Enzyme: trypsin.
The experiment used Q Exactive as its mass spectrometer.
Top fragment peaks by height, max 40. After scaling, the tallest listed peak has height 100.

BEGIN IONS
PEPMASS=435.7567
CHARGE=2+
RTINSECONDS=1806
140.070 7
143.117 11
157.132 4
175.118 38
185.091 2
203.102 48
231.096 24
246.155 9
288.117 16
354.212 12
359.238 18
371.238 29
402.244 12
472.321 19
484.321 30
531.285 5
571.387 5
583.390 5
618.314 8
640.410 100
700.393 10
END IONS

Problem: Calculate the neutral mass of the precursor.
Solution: Subtract 1.00728 from the m/z and multiply the result by 2: 869.499 Da.

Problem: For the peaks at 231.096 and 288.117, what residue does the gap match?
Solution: The gap amounts to 57.021; the matching residue is glycine (G) at residue mass 57.021.

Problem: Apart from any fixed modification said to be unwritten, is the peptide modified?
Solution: No.

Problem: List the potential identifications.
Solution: {"TEGVIPVR": "near certain"}

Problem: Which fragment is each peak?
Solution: 175.118 (y1), 203.102 (a2), 231.096 (b2), 288.117 (b3), 354.212 (y3-NH3), 371.238 (y3), 484.321 (y4), 583.390 (y5), 640.410 (y6)